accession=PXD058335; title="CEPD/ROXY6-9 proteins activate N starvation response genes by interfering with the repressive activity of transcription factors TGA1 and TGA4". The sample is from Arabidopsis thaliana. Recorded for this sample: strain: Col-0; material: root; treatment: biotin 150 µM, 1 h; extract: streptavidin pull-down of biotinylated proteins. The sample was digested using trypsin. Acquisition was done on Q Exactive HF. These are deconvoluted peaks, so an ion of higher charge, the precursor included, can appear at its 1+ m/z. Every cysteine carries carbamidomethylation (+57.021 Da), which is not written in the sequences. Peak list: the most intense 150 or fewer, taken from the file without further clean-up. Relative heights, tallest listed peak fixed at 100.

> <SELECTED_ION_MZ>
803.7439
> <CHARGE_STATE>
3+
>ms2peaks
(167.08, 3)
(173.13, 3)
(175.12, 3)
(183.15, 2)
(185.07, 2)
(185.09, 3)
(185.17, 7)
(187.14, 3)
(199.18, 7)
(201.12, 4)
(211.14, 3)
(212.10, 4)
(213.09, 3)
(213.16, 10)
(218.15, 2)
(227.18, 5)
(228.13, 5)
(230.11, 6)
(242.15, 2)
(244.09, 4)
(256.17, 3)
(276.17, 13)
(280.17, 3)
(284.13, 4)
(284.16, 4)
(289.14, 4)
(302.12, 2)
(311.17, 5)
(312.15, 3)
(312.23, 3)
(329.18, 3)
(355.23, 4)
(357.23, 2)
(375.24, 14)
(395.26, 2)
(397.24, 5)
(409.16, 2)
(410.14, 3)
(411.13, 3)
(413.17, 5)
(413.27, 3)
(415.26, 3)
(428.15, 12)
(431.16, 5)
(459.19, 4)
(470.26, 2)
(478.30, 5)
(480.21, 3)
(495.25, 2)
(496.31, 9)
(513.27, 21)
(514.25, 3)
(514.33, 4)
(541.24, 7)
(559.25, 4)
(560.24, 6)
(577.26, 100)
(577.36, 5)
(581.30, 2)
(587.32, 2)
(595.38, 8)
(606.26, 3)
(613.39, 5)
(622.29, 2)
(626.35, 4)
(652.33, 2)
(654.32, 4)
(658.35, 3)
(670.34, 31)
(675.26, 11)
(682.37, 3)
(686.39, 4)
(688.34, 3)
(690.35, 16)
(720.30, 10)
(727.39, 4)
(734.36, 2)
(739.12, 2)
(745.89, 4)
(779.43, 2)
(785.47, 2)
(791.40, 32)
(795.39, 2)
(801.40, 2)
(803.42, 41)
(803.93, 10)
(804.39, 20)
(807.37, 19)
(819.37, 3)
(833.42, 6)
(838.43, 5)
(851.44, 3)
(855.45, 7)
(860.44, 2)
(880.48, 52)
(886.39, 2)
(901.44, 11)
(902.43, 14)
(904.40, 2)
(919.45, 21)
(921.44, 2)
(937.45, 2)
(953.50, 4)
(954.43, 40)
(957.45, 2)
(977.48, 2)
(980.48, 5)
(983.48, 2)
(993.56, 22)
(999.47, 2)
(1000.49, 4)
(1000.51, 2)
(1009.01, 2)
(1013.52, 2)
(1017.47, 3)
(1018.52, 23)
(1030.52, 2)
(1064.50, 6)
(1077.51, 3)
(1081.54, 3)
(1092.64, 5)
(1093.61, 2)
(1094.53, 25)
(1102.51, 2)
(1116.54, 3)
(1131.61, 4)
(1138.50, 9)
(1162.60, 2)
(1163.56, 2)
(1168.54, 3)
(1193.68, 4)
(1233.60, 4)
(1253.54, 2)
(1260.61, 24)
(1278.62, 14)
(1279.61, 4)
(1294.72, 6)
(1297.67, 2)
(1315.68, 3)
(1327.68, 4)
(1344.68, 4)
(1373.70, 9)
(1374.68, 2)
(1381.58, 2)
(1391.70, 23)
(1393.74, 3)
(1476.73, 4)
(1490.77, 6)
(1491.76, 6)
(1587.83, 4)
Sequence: FKVPDVM[Oxidation]FNPSIVQTIPGM[Oxidation]EK [0.99]
Modified residues: oxidation on M7 and oxidation on M19
Monoisotopic mass: 2408.2120 Da
Precursor error: -0.9 ppm
Share of listed intensity explained: 50%
Measured neutral mass: 2408.210 Da
Stretches of unproven order: F1-K2, P4-D5, P10-S11, G18-K21
Marked peaks: 167.08 [int. PS-H2O] | 173.13 [int. SI-CO] | 183.15 [int. IP-CO] | 185.09 [int. PS] | 185.17 [int. IV-CO] | 201.12 [int. SI] | 211.14 [int. IP] | 212.10 [int. NP] | 213.09 [int. PD] | 213.16 [int. IV] | 228.13 [b4-NH3^2] | 230.11 [int. QT] | 276.17 [b2] | 289.14 [y5^2] | 302.12 [int. PGM[Oxidation]] | 311.17 [int. VQT-H2O] | 312.15 [int. VPD] | 329.18 [int. VQT] | 357.23 [b3-H2O] | 375.24 [b3] | 397.24 [int. PSIV] | 409.16 [int. M[Oxidation]FN] | 431.16 [int. PGM[Oxidation]E] | 459.19 [int. PDVM[Oxidation]] | 480.21 [y4] | 513.27 [y5-CH4SO] | 559.25 [y5-H2O] | 560.24 [y5-NH3] | 577.26 [y5] | 587.32 [b5] | 606.26 [int. PDVM[Oxidation]F] | 626.35 [y6-CH4SO] | 658.35 [y12^2] | 686.39 [b6] | 690.35 [y6] | 720.30 [int. PDVM[Oxidation]FN] | 727.39 [y7-CH4SO] | 745.89 [b13^2] | 791.40 [y7] | 801.40 [b14-NH3^2] | 833.42 [b7] | 851.44 [b15-H2O^2] | 860.44 [b15^2] | 901.44 [y8-H2O] | 902.43 [y8-NH3] | 919.45 [y8] | 980.48 [b8] | 1000.51 [y9-H2O] | 1018.52 [y9] | 1077.51 [b9-NH3] | 1094.53 [b9] | 1131.61 [y10] | 1260.61 [b11-H2O] | 1278.62 [b11] | 1279.61 [b11 M+1] | 1297.67 [y12-H2O] | 1315.68 [y12] | 1373.70 [b12-H2O] | 1374.68 [b12-NH3] | 1391.70 [b12] | 1490.77 [b13]